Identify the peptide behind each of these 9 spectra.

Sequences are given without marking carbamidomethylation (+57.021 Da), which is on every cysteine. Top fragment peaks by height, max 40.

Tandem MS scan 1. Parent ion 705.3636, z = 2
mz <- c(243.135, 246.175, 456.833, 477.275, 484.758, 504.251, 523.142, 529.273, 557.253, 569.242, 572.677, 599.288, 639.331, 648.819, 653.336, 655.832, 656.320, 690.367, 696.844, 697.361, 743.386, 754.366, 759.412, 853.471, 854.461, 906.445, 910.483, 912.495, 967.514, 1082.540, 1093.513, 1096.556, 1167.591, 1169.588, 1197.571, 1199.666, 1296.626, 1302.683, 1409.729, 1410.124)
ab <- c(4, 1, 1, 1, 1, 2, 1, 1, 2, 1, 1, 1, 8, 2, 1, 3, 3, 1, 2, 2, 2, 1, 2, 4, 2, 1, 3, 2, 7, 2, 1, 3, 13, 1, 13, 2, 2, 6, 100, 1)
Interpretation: IEAENK(hib)YDTIK, probability 90%
Peak identities: y9 1167.591 | y5 639.331 | y7 967.514 | y6 853.471 | b2 243.135 | y8 1096.556 | precursor-NH3++ 696.844 | y10++ 648.819 | y10 1296.626 | b5 557.253 | b6-NH3 754.366

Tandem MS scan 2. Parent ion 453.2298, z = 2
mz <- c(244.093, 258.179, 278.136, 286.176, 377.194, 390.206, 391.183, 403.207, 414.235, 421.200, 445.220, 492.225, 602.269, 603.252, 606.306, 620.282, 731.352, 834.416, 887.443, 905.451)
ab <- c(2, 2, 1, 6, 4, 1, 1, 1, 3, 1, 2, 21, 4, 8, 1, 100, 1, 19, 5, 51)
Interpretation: AK(hib)QDMAR, probability 90%
Peak identities: y5 620.282 | precursor 905.451 | y4 492.225 | y6 834.416 | y5-NH3 603.252 | b2 286.176 | y5-H2O 602.269 | y3 377.194 | b3 414.235 | a2 258.179 | int. QD 244.093

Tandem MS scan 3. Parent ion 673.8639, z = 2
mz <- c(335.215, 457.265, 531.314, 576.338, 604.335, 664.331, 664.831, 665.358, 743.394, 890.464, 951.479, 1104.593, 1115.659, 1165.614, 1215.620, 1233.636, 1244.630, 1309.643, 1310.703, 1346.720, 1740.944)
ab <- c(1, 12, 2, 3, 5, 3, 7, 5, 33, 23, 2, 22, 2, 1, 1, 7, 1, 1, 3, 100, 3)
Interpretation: LEK(hib)FPDLAAEK, probability 90%
Peak identities: precursor 1346.720 | y7 743.394 | y8 890.464 | y9 1104.593 | b3 457.265 | y10 1233.636 | b4 604.335 | a4 576.338 | y5 531.314 | y10-H2O 1215.620

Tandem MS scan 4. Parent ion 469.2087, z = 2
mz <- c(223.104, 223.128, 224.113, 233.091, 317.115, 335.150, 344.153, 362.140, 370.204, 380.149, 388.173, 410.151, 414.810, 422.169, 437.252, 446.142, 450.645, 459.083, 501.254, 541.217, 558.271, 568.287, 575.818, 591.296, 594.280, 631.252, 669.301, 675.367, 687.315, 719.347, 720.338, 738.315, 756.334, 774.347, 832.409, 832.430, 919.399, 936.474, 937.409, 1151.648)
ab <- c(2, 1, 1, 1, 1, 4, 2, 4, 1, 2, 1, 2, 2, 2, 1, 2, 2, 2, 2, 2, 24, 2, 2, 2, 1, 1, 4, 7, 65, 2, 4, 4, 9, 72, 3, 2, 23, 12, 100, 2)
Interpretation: YSEGMK(hib)H, probability 90%
Peak identities: precursor 937.409 | y6 774.347 | y5 687.315 | y4 558.271 | y6-H2O 756.334 | y5-H2O 669.301 | b3-H2O 362.140 | y5-H2O++ 335.150 | b3 380.149 | y3 501.254 | a2 223.104 | y2 370.204 | b2-H2O 233.091

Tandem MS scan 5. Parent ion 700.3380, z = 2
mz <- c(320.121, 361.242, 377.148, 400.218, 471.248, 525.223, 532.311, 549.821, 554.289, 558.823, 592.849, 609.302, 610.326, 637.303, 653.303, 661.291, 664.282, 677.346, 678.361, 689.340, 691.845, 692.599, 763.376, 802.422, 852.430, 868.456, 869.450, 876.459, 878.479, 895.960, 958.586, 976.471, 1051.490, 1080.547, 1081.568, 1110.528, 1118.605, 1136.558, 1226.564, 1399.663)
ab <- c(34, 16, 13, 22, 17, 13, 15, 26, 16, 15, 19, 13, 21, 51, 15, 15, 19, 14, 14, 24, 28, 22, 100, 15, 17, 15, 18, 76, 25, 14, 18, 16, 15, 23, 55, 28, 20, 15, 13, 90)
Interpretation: DGFGFIK(hib)CVDR, probability 90%
Peak identities: y5 763.376 | precursor 1399.663 | y6 876.459 | b6 637.303 | b3 320.121 | b9 1110.528 | y8 1080.547 | int. GFIK(hib) 532.311 | a6 609.302 | b4 377.148

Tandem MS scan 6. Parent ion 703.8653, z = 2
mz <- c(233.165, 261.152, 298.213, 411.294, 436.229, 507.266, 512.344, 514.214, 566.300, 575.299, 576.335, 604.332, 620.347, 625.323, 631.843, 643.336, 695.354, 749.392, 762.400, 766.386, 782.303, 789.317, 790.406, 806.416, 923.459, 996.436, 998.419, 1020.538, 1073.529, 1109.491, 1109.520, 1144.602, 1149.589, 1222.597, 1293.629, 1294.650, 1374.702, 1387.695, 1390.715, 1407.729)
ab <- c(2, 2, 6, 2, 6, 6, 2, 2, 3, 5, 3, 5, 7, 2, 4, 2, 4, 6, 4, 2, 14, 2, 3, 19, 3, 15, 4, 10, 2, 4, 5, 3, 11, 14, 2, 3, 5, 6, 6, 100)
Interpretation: LAILK(hib)EDMEMK, probability 90%
Peak identities: y7 996.436 | y9 1222.597 | y6 782.303 | b3 298.213 | y8 1109.520 | precursor-NH3++ 695.354 | y10 1293.629 | b4 411.294 | int. AILK(hib) 512.344

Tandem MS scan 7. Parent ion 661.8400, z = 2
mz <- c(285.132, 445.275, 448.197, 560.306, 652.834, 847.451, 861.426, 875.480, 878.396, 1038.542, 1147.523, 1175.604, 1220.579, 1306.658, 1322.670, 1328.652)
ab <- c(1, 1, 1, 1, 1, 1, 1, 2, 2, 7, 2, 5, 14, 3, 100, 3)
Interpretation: FHYK(hib)TDQGIK, probability 85% or something else, probability 15%
Peak identities: precursor 1322.670 | y8 1038.542 | y9 1175.604 | b6 878.396 | y7 875.480 | precursor-H2O++ 652.834 | b3 448.197 | y5 560.306 | y4 445.275 | b2 285.132

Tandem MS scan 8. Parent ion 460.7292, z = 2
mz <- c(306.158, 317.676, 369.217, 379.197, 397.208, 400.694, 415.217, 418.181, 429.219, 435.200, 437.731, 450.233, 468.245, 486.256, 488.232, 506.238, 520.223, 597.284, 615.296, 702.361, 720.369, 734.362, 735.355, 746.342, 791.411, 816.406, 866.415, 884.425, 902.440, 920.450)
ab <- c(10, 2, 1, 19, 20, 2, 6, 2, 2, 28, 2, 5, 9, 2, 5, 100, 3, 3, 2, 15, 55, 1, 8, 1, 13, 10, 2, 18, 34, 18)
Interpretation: EAK(hib)AEMR, probability 90%
Peak identities: y4 506.238 | y5 720.369 | y3 435.200 | b3-H2O 397.208 | precursor 920.450 | y5-H2O 702.361 | y6 791.411 | y2 306.158 | b4-H2O 468.245 | b3 415.217 | y4-H2O 488.232 | b5-H2O 597.284 | b5 615.296 | b4 486.256 | b6 746.342

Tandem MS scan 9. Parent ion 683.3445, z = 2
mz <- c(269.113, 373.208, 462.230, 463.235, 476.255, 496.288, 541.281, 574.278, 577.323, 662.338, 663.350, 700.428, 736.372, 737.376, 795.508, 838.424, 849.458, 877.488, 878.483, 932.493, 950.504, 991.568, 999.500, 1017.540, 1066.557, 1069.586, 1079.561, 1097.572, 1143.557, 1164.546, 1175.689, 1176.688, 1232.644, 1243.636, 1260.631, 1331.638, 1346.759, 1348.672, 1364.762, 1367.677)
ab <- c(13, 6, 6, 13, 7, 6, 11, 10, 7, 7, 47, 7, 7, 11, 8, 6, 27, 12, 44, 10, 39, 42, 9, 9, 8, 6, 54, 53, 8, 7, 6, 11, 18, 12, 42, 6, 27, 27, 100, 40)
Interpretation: GNHK(hib)NVLTFYS, probability 90%
Peak identities: b9-H2O 1079.561 | b9 1097.572 | b10 1260.631 | b8 950.504 | b7 849.458 | a10 1232.644 | y2 269.113 | b8-H2O 932.493 | b6 736.372

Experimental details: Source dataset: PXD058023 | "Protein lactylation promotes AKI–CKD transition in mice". The sample analysed here came from Mus musculus. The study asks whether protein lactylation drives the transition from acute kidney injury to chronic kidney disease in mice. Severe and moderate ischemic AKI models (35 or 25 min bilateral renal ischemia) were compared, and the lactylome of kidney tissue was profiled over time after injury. The peptides result from digestion with trypsin. Instrument = timsTOF Pro. The software merged each recognised isotope cluster into one peak at charge 1.